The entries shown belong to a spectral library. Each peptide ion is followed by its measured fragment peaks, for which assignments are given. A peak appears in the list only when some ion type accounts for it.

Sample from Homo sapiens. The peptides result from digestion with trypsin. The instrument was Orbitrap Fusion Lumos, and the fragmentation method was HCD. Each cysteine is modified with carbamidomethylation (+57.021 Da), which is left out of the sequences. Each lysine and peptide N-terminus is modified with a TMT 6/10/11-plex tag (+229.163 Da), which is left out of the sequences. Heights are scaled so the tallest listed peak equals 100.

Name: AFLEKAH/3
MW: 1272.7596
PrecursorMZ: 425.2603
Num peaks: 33
110.071 77 immonium H
120.081 10 immonium F
156.077 100 y1
209.103 9 y2-H2O
227.114 13 y2
230.170 95 intact tag
233.165 2 int FL-CO
261.159 1 int FL
273.213 10 a1
292.691 2 y3²⁺
301.208 33 b1
348.206 1 y4-H2O²⁺
357.211 2 y4²⁺
401.308 4 int KA-CO
420.281 10 a2
429.303 7 int KA
448.276 54 b2
459.310 1 int EK-CO
469.296 1 int EK-H2O
487.307 8 int EK
524.334 78 b5²⁺
533.365 9 a3
558.342 4 int EKA
559.852 18 b6²⁺
561.360 31 b3
584.371 8 y3
600.393 3 int LEK
662.405 6 a4
671.425 2 int LEKA
690.402 28 b4
695.404 2 y4-H2O
713.412 4 y4
747.458 4 int FLEK
Confidence in the match: high

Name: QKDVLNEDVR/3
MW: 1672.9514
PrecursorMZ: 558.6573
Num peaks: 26
158.092 3 y1-NH3
175.119 17 y1
230.170 11 intact tag
257.161 5 y2-NH3
274.188 100 y2
330.235 2 a1
358.233 4 b1
389.215 2 y3
415.762 40 b3²⁺
465.296 13 b4²⁺
521.838 11 b5²⁺
552.656 1 p-H2O³⁺
552.986 2 p-NH3³⁺
578.859 13 b6²⁺
615.272 1 y5-NH3
632.302 2 y5
643.381 10 b7²⁺
658.874 2 y9²⁺
691.889 2 b8-H2O²⁺
692.382 6 b8-NH3²⁺
700.894 81 b8²⁺
745.386 4 y6
830.513 2 b3
844.453 8 y7
929.577 1 b4
959.487 2 y8
Confidence in the match: high

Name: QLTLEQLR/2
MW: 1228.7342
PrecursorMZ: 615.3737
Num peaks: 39
157.108 4 y1-H2O
158.092 22 y1-NH3
175.119 80 y1
197.128 6 int LT-H2O
215.140 3 int LT
230.170 89 intact tag
240.098 8 int EQ-H2O
243.134 8 int LE
258.108 7 int EQ
271.176 20 y2-NH3
288.203 10 y2
330.234 32 a1
344.182 4 int TLE
358.229 72 b1
371.193 7 int LEQ
398.250 4 y3-H2O
399.236 12 y3-NH3
416.262 44 y3
443.317 8 a2
471.312 38 b2
472.240 3 int TLEQ
544.368 4 a3
545.303 10 y4
554.349 17 b3-H2O
572.360 62 b3
606.367 18 p-H2O²⁺
606.861 38 p-NH3²⁺
657.453 5 a4
658.384 13 y5
667.437 12 b4-H2O
685.443 60 b4
759.434 41 y6
786.489 13 a5
814.486 100 b5
855.484 5 y7-NH3
872.517 73 y7
914.544 14 a6
924.529 5 b6-H2O
942.543 76 b6
Confidence in the match: high

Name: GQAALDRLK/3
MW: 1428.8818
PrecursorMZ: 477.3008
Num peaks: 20
230.170 77 intact tag
287.191 5 b1
314.721 9 y3-NH3²⁺
323.234 49 y3²⁺
376.276 100 y1
387.255 4 a2
415.251 18 b2
458.294 7 a3
471.276 19 b7²⁺
471.626 5 p-NH3³⁺
486.287 36 b3
489.359 92 y2
508.327 6 y7²⁺
529.328 7 a4
557.324 43 b4
670.406 11 b5
743.459 18 y4-NH3
785.434 29 b6
856.546 5 y5-NH3
924.509 5 b7-NH3
Confidence in the match: high

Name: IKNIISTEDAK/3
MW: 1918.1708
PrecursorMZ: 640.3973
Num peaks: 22
230.170 100 intact tag
315.260 7 a1
343.255 11 b1
350.761 5 b2²⁺
376.276 48 y1
407.782 53 b3²⁺
447.314 54 y2
464.325 67 b4²⁺
520.866 46 b5²⁺
555.872 7 b6-NH3²⁺
564.381 17 b6²⁺
634.394 6 p-H2O³⁺
634.730 13 p-H2O³⁺ isotope
679.426 4 b8²⁺
691.383 16 y4
728.435 6 b9-NH3²⁺
736.941 15 b9²⁺
788.978 11 y10²⁺
792.431 17 y5
814.556 10 b3
879.465 51 y6
992.540 22 y7
Confidence in the match: high

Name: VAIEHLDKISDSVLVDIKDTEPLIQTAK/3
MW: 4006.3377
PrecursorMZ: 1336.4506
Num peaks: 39
230.170 82 intact tag
301.242 13 a1
329.238 26 b1
376.276 49 y1
400.276 38 b2
447.313 19 y2
513.359 27 b3
548.360 45 y3
642.402 47 b4
676.420 34 y4
739.461 13 b9²⁺
751.468 8 a5
779.458 26 b5
789.496 22 y5
840.487 38 b11²⁺
851.510 27 y11²⁺
884.010 17 b12²⁺
892.539 18 b6
908.053 100 y12²⁺
933.539 25 b13²⁺
965.572 16 y13²⁺
990.080 21 b14²⁺
999.638 96 y7
1007.572 62 b7
1015.102 12 y14²⁺
1039.610 17 b15²⁺
1097.128 35 b16²⁺
1128.675 12 y8
1153.670 11 b17²⁺
1164.686 42 y17²⁺
1229.729 41 y9
1265.721 8 y19²⁺
1330.435 29 p-H2O³⁺
1332.298 16 b18²⁺
1344.762 19 y10
1364.820 13 b8
1389.815 39 b19²⁺
1477.908 9 b9
1679.983 9 b11
Confidence in the match: high